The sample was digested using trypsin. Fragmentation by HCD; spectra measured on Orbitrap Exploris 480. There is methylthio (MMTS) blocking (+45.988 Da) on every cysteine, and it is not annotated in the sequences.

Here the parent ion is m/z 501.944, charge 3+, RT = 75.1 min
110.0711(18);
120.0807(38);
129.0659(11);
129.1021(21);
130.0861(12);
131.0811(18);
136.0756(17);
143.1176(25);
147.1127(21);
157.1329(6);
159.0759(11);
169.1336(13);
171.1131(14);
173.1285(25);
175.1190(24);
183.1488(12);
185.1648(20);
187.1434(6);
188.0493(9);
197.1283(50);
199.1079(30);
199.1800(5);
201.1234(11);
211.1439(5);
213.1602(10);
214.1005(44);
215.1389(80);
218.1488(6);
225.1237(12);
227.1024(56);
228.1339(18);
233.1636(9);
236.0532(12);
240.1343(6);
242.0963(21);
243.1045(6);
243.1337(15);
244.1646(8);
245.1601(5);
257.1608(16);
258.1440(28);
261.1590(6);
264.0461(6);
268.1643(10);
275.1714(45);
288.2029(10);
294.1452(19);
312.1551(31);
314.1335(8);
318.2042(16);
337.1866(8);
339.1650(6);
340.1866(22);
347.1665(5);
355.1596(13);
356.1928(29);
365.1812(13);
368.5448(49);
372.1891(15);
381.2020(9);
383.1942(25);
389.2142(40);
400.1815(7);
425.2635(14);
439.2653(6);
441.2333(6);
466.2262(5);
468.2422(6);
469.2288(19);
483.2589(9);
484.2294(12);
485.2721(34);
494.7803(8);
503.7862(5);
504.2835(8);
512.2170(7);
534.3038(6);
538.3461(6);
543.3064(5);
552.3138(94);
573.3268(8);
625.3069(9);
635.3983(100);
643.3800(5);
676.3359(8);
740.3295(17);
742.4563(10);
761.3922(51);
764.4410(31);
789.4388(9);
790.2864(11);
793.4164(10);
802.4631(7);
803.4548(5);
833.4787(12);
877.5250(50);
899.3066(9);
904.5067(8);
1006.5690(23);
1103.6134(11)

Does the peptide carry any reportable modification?
Nope.

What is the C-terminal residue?
R, that is, arginine.

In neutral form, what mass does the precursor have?
1502.810 Da, the result of (m/z minus 1.00728) times 3.

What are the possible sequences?
EISAPELEPLHLR
P(correct): 0.99

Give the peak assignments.
635.3983 (y5+) | 552.3138 (y9++) | 215.1389 (a2+) | 877.5250 (y7+) | 312.1551 (b3-H2O+) | 764.4410 (y6+) | 383.1942 (b4-H2O+) | 175.1190 (y1+) | 1006.5690 (y8+) | 340.1866 (PEL internal) | 469.2288 (PELE internal) | 110.0711 (Imm-H) | 318.2042 (y5++) | 243.1337 (b2+) | 425.2635 (y3+) | 225.1237 (b2-H2O+) | 1103.6134 (y9+) | 288.2029 (y2+) | 494.7803 (y8-H2O++) | 538.3461 (y4+) | 439.2653 (y7++) | 543.3064 (y9-H2O++) | 503.7862 (y8++)

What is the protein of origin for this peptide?
Titin (Ttn, A0A8I5ZUN3), residues 1182 to 1194.

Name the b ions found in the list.
b2.

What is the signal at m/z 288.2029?
What appears at m/z 288.2029 is y2+, namely the last 2 residues (LR), charge 1+.